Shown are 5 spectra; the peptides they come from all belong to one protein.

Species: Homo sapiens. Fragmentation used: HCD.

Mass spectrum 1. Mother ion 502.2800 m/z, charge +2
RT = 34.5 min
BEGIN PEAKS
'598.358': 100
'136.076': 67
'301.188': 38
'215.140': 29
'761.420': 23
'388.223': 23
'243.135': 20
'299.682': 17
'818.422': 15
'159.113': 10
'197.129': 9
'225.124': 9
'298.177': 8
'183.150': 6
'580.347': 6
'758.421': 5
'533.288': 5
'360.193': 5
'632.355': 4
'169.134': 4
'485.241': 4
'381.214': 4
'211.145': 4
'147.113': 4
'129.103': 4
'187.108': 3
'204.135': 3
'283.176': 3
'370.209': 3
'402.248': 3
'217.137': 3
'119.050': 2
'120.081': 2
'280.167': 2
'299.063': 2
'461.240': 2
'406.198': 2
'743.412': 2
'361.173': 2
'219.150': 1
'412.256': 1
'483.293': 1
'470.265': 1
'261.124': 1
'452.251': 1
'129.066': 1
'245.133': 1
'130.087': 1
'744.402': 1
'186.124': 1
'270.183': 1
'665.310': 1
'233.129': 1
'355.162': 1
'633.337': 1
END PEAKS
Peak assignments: y1 = 147.113, y2 = 204.135, y3 = 301.188, y4 = 388.223, y6 = 598.358, y6++ = 299.682, y7 = 761.420, y7++ = 381.214, b2 = 243.135, b3 = 406.198, y1-H2O = 129.103, y1-NH3 = 130.087, y2-H2O = 186.124, y2-NH3 = 187.108, y3-H2O = 283.176, y4-H2O = 370.209, y5-H2O = 483.293, y6-H2O = 580.347, y7-H2O = 743.412, y7-NH3 = 744.402, b2-H2O = 225.124, b4-H2O = 485.241, a2 = 215.140, internal PL-CO = 183.150, internal PL = 211.145, internal YP-CO = 233.129, internal YP = 261.124, internal PLS-H2O = 280.167, internal PLS = 298.177, internal PLSPG = 452.251, internal YPLS = 461.240, immonium Y = 136.076
Peptide call: ELYPLSPGK [high, 99%]

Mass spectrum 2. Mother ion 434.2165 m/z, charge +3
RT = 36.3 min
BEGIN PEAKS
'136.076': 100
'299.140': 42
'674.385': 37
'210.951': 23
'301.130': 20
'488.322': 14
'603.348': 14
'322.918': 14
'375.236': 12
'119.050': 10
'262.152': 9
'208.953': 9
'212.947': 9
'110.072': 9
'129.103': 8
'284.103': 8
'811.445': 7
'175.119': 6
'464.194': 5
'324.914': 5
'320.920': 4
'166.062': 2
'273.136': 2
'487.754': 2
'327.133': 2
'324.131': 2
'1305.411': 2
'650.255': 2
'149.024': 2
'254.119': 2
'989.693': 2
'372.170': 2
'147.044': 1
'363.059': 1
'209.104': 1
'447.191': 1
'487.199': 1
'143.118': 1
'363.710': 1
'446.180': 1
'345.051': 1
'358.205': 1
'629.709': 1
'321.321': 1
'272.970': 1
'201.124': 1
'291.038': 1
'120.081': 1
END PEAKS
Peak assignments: y1 = 175.119, y2 = 262.152, y3 = 375.236, y4 = 488.322, y5 = 603.348, y6 = 674.385, y7 = 811.445, y8++ = 487.754, b2 = 327.133, a2 = 299.140, internal LS = 201.124, internal HA = 209.104, internal YH-CO = 273.136, internal YH = 301.130, internal HAD = 324.131, internal YHA = 372.170, internal YYH = 464.194, immonium H = 110.072, immonium Y = 136.076
Peptide call: YYYHADLLSR [high, 99%]

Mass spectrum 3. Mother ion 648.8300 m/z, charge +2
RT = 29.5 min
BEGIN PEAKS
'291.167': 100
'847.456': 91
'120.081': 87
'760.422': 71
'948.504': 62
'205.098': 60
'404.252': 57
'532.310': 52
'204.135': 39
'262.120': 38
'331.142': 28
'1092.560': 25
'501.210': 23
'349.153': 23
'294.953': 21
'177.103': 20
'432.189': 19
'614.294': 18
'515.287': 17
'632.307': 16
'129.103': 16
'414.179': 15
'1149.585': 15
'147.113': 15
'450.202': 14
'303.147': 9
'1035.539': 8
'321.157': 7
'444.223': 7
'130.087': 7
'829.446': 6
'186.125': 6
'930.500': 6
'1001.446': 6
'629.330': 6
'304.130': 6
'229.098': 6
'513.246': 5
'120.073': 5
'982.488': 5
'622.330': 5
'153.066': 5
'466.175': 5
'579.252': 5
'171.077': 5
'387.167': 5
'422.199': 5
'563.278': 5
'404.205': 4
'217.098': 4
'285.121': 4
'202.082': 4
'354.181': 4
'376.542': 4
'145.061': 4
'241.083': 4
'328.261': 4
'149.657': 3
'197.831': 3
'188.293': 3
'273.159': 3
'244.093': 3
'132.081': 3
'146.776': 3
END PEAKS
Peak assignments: y1 = 147.113, y2 = 204.135, y3 = 291.167, y4 = 404.252, y5 = 532.310, y7 = 760.422, y8 = 847.456, y9 = 948.504, y10 = 1035.539, y11 = 1092.560, y12 = 1149.585, b2 = 205.098, b3 = 262.120, b4 = 349.153, b5 = 450.202, y1-H2O = 129.103, y1-NH3 = 130.087, y2-H2O = 186.125, y3-H2O = 273.159, y5-NH3 = 515.287, y6-H2O = 629.330, y8-H2O = 829.446, y9-H2O = 930.500, b4-H2O = 331.142, b5-H2O = 432.189, b7-H2O = 632.307, a2 = 177.103, a4 = 321.157, internal GS = 145.061, internal GGS = 202.082, internal N(deam)Q = 244.093, immonium F = 120.081
Peptide call: FGGSTSIN(deam)QISGK [high, 98%]

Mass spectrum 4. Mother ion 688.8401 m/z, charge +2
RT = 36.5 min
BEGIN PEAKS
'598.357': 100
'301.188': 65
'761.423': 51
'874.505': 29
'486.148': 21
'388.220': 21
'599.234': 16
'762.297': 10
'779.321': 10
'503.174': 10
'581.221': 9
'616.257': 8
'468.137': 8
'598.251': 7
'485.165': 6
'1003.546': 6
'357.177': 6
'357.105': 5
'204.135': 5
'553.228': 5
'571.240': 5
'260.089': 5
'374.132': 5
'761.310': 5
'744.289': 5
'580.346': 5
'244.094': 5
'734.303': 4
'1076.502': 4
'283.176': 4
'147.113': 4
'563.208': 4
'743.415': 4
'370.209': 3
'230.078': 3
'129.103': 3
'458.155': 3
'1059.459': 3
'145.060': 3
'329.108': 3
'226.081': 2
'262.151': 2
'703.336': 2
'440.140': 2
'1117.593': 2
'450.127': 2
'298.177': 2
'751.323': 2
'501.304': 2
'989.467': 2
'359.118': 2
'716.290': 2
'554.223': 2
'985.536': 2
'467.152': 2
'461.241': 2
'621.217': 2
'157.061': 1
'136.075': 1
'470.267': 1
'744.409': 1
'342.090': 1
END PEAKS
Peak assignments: y1 = 147.113, y2 = 204.135, y3 = 301.188, y4 = 388.220, y5 = 501.304, y6 = 598.357, y7 = 761.423, y8 = 874.505, y9 = 1003.546, y10 = 1117.593, b2 = 145.060, b3 = 260.089, b4 = 374.132, b5 = 503.174, b6 = 616.257, b7 = 779.321, b9 = 989.467, b10 = 1076.502, y1-H2O = 129.103, y3-H2O = 283.176, y4-H2O = 370.209, y6-H2O = 580.346, y7-H2O = 743.415, y9-H2O = 985.536, b4-NH3 = 357.105, b5-H2O = 485.165, b5-NH3 = 486.148, b6-H2O = 598.251, b6-NH3 = 599.234, b7-H2O = 761.310, b7-NH3 = 762.297, b10-NH3 = 1059.459, a7 = 751.323, internal NE-H2O = 226.081, internal DN = 230.078, internal NE = 244.094, internal PLS = 298.177, internal NEL = 357.177, internal DNE = 359.118, internal YPLS = 461.241, immonium Y = 136.075
Peptide call: SGDNELYPLSPGK [high, 99%]

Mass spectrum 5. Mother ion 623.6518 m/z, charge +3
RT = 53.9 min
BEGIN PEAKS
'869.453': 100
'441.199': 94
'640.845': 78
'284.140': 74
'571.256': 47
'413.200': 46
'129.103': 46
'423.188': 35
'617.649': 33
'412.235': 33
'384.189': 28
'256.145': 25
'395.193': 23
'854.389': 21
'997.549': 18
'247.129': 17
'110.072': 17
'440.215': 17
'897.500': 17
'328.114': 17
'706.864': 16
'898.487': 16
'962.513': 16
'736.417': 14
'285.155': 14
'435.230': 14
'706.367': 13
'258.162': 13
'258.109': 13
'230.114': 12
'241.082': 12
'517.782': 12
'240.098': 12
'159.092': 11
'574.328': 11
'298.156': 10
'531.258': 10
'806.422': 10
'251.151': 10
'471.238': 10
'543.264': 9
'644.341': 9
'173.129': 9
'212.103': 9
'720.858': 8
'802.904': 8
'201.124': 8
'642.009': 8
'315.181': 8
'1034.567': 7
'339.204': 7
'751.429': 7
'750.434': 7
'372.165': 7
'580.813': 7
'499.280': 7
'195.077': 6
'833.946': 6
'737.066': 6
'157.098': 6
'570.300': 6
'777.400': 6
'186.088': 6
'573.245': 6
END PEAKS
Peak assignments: y2 = 247.129, y3 = 384.189, y4 = 531.258, y5 = 644.341, y7 = 869.453, y7++ = 435.230, y8 = 997.549, y8++ = 499.280, y10++ = 640.845, y11++ = 706.367, y13++ = 806.422, b2 = 258.109, b2-H2O = 240.098, b2-NH3 = 241.082, b3-NH3 = 328.114, b4-H2O = 440.215, b4-NH3 = 441.199, b5-H2O = 571.256, b7-H2O = 854.389, b13-H2O++ = 802.904, a2 = 230.114, prec-H2O+++ = 617.649, internal SL-CO = 173.129, internal SL = 201.124, internal HL = 251.151, internal PW-CO = 256.145, internal PW = 284.140, internal WK = 315.181, internal PQL = 339.204, internal PWK = 412.235, internal PQLFHL = 736.417, internal PWKPQL = 750.434, immonium H = 110.072, immonium W = 159.092, y11++ 13C = 706.864
Peptide call: QESLMPWKPQLFHLD [high, 99%]

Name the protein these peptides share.
Oxysterol-binding protein-related protein 5 (OSBPL5, Q9H0X9).

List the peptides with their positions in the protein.
SGDNELYPLSPGK (35-47), ELYPLSPGK (39-47), YYYHADLLSR (406-415), FGGSTSINQISGK (576-588), QESLMPWKPQLFHLD (685-699).

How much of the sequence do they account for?
51 of 879 amino acid residues (6%).